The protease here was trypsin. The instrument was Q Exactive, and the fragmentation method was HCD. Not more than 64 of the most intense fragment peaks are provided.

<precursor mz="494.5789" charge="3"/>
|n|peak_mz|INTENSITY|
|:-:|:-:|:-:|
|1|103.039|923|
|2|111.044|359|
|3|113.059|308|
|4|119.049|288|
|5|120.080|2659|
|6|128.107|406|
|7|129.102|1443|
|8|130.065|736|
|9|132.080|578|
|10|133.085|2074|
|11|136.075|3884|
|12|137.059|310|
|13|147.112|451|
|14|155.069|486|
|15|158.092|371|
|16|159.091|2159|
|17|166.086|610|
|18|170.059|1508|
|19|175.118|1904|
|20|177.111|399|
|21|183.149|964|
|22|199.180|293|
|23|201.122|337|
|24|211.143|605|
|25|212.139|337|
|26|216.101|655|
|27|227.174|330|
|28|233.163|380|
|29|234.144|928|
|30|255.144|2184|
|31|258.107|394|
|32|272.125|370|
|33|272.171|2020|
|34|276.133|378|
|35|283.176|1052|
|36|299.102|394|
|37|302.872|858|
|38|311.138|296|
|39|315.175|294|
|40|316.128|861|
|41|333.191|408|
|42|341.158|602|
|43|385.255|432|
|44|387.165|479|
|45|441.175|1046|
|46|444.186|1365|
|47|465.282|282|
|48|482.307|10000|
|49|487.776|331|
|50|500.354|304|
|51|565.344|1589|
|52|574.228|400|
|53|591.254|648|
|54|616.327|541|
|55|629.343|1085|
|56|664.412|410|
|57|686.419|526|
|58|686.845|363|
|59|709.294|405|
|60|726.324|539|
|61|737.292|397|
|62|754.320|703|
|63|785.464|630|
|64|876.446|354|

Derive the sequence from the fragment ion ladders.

A neutral mass of 1480.715 Da follows from the precursor at m/z 494.5789 with charge 3+.

y series (read from the C-terminus; start 19.018, water plus a proton):
y1 175.118: +156.100 = R
y2 272.171: +97.053 = P
y3 385.255: +113.084 = L/I
y4 482.307: +97.052 = P
y5 629.343: +147.036 = M(+15.99)
The whole peptide (MH+) lies 852.38 above the last y ion, matching a stretch that the mass alone does not identify

Start at 1.007 (a proton) and follow the b series from the N-terminus:
b2 316.128: +315.121 = perhaps E + W (order unknown)
b3 444.186: +128.058 = Q
b4 591.254: +147.068 = F
b5 754.320: +163.066 = Y

b 754.320 plus y 629.343 differs from the neutral mass plus two protons by 99.07 = V

These steps get as far as [315.121]QFYVM[Oxidation]PLPR, leaving the gaps open. Leu and Ile weigh the same, so both are written L.

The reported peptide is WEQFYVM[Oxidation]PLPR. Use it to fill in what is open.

WE accounts for the 315.121 gap (calc. 315.122).
Total: 1480.717 Da calculated, 1480.715 Da from the precursor.

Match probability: 0.99
Identified fragments: {"y1": 175.118, "y2": 272.171, "y3": 385.255, "y4": 482.307, "y5": 629.343, "y5^2": 315.175, "b2": 316.128, "b3": 444.186, "b4": 591.254, "b5": 754.320, "y1-NH3": 158.092, "y2-NH3": 255.144, "y4-NH3": 465.282, "y5-CH4SO": 565.344, "y5-CH4SO^2": 283.176, "y6-CH4SO": 664.412, "b4-NH3": 574.228, "b5-NH3": 737.292, "a5": 726.324, "PL-CO internal": 183.149, "PL internal": 211.143, "EQ internal": 258.107, "QF internal": 276.133, "FY internal": 311.138, "imm F": 120.080, "imm Y": 136.075, "imm W": 159.091}